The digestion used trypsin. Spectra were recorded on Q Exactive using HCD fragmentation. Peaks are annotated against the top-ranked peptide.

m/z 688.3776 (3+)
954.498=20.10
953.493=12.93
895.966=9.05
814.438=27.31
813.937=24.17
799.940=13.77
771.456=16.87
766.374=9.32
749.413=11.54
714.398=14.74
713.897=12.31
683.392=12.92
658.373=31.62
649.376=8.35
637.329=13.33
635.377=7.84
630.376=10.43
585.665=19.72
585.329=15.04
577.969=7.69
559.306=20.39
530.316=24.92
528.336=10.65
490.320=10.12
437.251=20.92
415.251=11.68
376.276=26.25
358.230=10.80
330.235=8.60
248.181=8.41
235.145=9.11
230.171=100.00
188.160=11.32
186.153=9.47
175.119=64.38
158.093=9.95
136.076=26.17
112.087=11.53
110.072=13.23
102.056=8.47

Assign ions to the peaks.
y1 +R at 175.119, y3 +YV at 437.251, y5 +AE at 637.329, y6 +E at 766.374, b1 +(tmt)-Q at 358.230, b2 +G at 415.251, b4 +SG at 559.306, b5 +V at 658.373, b6 +I at 771.456, b10++ at 649.376, b11++ +E at 713.897, b12++ +A at 749.413, b13++ +E at 813.937, y1-NH3 at 158.093, a1 at 330.235, a5 at 630.376, Imm-E at 102.056, Imm-R-NH3 at 112.087, Imm-Y at 136.076, whole tag at 230.171, b11++ iso1 at 714.398, b13++ iso1 at 814.438

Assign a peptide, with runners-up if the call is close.
(tmt)-QGSGVILRQEEAEYVR
Reliability: firm